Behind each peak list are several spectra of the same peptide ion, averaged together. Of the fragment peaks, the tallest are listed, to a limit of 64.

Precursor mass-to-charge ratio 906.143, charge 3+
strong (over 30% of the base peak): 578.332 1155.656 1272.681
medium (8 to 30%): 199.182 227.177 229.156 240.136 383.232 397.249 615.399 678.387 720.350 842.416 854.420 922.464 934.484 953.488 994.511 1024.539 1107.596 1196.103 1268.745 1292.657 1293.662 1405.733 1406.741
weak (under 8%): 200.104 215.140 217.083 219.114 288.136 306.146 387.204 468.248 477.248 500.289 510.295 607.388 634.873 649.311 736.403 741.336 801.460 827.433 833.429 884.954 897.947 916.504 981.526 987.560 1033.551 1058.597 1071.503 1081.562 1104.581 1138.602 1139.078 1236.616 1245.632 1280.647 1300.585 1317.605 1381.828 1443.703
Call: LLVDNNSEGEYTIIPASVADKIAQR
Posterior probability: 99%
Competing matches: n/a
Mods: none
Share of listed intensity explained: 49%
What each peak is: a2 = 199.18, internal AQ = 200.10, internal TI = 215.14, internal SE = 217.08, b2 = 227.18, y11(2+) = 578.33, y5 = 615.40, y12(2+) = 634.87, y7 = 801.46, y17(2+) = 916.50, y9 = 987.56, y19(2+) = 1024.54, y10 = 1058.60, b10 = 1071.50, y20(2+) = 1081.56, y21(2+) = 1138.60, y11 = 1155.66, y22(2+) = 1196.10, y23-18(2+) = 1236.62, y23(2+) = 1245.63, y12 = 1268.75, y24-17(2+) = 1293.66, b12-18 = 1317.61, y13 = 1381.83

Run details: The analysed material came from Escherichia coli. Frag. method: HCD.